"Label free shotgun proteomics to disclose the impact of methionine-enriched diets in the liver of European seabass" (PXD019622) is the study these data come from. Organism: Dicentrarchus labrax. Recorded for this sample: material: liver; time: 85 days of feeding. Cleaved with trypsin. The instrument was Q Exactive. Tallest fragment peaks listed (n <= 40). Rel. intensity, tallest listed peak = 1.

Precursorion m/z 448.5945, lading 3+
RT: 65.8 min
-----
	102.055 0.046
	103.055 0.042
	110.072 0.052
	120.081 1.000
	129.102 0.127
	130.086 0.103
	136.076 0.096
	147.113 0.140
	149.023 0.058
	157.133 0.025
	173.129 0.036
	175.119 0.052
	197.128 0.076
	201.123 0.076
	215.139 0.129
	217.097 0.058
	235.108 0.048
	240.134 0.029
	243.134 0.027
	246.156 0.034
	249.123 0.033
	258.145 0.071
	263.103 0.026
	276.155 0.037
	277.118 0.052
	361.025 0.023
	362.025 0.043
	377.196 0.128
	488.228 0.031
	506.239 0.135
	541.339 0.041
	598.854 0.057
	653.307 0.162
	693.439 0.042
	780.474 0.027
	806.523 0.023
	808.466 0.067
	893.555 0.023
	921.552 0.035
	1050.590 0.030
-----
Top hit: FDNLRPLVIEK
Confidence in the match: 0.90
Chemical formula: C62H102N16O17; Calculated mass: 1342.7609 Da; Error: +0.6 ppm; Explained intensity: 55%; Cleavages seen: 4 of 10; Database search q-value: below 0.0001; Protein: Coatomer subunit beta (copb1, A0A8C4H7M8); Residues: 431-441; Protein's organism: Dicentrarchus labrax
Marked peaks: y1 = 147.113, y2 = 276.155, y9 2+ = 541.339, y10 2+ = 598.854, b2 = 263.103, y1-H2O = 129.102, y1-NH3 = 130.086, y2-H2O = 258.145, a2 = 235.108, int. IE-CO = 215.139, int. IE = 243.134, imm E = 102.055, imm F = 120.081